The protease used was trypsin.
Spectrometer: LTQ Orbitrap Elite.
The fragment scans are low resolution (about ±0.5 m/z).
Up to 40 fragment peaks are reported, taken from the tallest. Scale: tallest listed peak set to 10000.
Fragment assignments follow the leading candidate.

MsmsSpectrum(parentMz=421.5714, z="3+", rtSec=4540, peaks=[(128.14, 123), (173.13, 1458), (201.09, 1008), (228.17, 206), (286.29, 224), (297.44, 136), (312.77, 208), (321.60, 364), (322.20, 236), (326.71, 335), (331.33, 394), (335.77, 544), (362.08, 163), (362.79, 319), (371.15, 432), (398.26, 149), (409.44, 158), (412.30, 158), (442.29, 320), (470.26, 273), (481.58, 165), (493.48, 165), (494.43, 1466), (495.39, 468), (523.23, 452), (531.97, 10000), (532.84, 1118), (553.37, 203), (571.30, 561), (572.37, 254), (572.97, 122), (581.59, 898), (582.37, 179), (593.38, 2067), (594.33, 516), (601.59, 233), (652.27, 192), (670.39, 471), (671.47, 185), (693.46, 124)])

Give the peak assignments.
[(670.39, "y5"), (335.77, "y5^2+"), (531.97, "y8^2+ +VRH"), (581.59, "y9^2+ +V"), (201.09, "b2 +TV"), (593.38, "b5 +VRH"), (173.13, "a2"), (594.33, "b5 isotope"), (671.47, "y5 isotope")]

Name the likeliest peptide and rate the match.
TVVRHHEEKK
Reliability: 98%

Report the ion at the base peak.
The ion y8^2+ accounts for m/z 531.97: the last 8 residues (VRHHEEKK), charge 2+.

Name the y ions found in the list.
y5, y8 and y9.

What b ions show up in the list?
b2 and b5.